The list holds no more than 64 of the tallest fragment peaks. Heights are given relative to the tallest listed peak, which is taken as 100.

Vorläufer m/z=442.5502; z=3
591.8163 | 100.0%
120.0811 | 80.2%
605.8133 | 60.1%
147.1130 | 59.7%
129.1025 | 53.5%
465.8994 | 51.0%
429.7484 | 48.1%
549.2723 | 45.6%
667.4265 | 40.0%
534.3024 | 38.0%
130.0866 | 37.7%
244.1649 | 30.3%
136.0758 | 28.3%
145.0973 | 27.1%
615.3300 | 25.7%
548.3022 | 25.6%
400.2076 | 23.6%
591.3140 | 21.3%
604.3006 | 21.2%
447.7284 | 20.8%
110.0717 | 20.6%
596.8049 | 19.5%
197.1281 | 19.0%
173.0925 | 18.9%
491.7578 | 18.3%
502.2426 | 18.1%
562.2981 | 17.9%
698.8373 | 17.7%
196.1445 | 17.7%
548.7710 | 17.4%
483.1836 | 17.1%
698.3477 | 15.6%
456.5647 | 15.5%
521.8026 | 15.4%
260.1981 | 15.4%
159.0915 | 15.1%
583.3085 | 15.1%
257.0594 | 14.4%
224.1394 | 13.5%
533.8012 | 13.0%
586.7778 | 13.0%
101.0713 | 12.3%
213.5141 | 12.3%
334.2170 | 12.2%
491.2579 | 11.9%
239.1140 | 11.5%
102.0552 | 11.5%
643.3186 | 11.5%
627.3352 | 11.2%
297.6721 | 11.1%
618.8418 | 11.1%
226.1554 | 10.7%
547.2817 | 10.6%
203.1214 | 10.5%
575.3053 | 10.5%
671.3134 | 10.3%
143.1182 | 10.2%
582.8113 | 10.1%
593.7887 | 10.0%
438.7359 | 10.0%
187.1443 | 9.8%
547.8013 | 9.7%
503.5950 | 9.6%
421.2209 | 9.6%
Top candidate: RWGFGM[Oxidation]DEALK (0.99)
Mass error: +4.0 ppm | Matched intensity: 24% | From protein: Regulator of G-protein signaling 7 (Rgs7, O54829) | Residues: 329-339 | Protein's organism: Mus musculus | Precursor neutral mass: 1324.629 Da | Residues whose order the peaks leave open: R1-G3, D7-A9
Annotation:
147.1130 → y1
260.1981 → y2
575.3053 → y5
400.2076 → b3
547.2817 → b4
604.3006 → b5
129.1025 → y1-H2O
130.0866 → y1-NH3
102.0552 → immonium E
120.0811 → immonium F
159.0915 → immonium W

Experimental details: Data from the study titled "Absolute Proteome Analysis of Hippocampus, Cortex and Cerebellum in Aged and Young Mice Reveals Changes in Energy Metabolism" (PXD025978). The sample is from Mus musculus. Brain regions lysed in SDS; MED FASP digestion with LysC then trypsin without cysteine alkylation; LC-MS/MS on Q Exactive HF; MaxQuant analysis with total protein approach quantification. Protease: trypsin. Tandem mass spectra were obtained on Q Exactive HF by means of HCD fragmentation.